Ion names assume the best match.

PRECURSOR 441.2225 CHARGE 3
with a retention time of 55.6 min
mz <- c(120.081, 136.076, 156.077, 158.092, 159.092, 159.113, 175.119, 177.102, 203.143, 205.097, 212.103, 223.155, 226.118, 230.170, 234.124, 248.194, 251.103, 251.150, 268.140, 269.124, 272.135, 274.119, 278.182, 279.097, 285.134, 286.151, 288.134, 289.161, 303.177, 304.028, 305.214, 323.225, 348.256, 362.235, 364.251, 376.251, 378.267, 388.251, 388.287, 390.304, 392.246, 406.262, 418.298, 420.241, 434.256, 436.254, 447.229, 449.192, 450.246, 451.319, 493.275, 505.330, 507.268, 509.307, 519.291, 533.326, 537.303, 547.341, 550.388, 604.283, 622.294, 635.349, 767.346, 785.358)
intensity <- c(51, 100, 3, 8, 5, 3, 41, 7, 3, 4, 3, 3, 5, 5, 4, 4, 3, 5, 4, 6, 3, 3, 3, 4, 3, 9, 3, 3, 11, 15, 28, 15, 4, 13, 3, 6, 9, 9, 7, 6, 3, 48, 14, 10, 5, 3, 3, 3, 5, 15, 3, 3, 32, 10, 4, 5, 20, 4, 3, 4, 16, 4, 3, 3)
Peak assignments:
y1 +R	175.119
y2 +Q	303.177
y3 +F	450.246
y4 +G	507.268
y5 +D	622.294
y6 +Y	785.358
b1 +[TMTpro]-T	406.262
b2 +M	537.303
y1-NH3	158.092
y2-NH3	286.151
y5-H2O	604.283
y6-H2O	767.346
b2-H2O	519.291
a1	378.267
a2	509.307
internal-GF-CO	177.102
internal-GF	205.097
internal-YD-CO	251.103
internal-YD	279.097
Imm-F	120.081
Imm-Y	136.076
tag ion	305.214
Candidate sequences:
#1 [TMTpro]-TMYDGFQR (0.99)
Modified residues: a TMTpro tag on the N-terminus; Mass error: -0.0 ppm; Intensity explained: 65%; Taxon: Rattus norvegicus; Order not fixed by the main ion series: none

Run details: The material is from Rattus norvegicus. Experimental condition: strain: Wistar (RjHan:WI), male; material: liver; fraction: 2. The enzyme used for digestion was trypsin. Mass spectrometer: Q Exactive HF. Fragmentation method: HCD.